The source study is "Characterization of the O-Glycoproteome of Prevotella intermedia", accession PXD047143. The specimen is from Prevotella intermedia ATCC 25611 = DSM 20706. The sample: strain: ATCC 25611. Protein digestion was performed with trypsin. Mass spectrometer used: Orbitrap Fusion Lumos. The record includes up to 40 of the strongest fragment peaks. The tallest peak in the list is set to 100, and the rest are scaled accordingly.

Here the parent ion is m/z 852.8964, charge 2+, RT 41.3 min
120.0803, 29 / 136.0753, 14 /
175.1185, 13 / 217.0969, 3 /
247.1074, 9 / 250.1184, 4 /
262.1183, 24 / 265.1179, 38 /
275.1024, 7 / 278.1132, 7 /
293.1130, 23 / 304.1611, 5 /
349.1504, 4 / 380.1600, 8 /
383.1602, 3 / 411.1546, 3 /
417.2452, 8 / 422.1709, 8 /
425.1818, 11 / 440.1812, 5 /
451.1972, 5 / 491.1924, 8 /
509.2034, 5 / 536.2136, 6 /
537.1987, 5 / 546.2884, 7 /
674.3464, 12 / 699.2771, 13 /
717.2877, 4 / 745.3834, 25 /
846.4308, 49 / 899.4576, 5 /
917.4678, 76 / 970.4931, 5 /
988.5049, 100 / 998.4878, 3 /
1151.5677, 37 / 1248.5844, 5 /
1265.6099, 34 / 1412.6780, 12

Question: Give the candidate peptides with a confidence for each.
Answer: EYFNYAATAQEIER
How sure: 99%

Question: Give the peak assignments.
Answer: 120.0803 (Imm-F) | 136.0753 (Imm-Y) | 175.1185 (y1) | 250.1184 (int. NY-28) | 262.1183 (int. FN) | 265.1179 (a2) | 275.1024 (b2-18) | 278.1132 (int. NY) | 293.1130 (b2) | 304.1611 (y2) | 349.1504 (int. NYA) | 417.2452 (y3) | 422.1709 (b3-18) | 425.1818 (int. YFN) | 440.1812 (b3) | 536.2136 (b4-18) | 537.1987 (b4-17) | 546.2884 (y4) | 674.3464 (y5) | 699.2771 (b5-18) | 717.2877 (b5) | 745.3834 (y6) | 846.4308 (y7) | 899.4576 (y8-18) | 917.4678 (y8) | 970.4931 (y9-18) | 988.5049 (y9) | 1151.5677 (y10) | 1248.5844 (y11-17) | 1265.6099 (y11) | 1412.6780 (y12)

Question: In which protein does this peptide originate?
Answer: Peptidase (CTM50_07805, A0A246EVP6), residues 259 to 272; the same sequence is also encoded elsewhere (other genes: 6).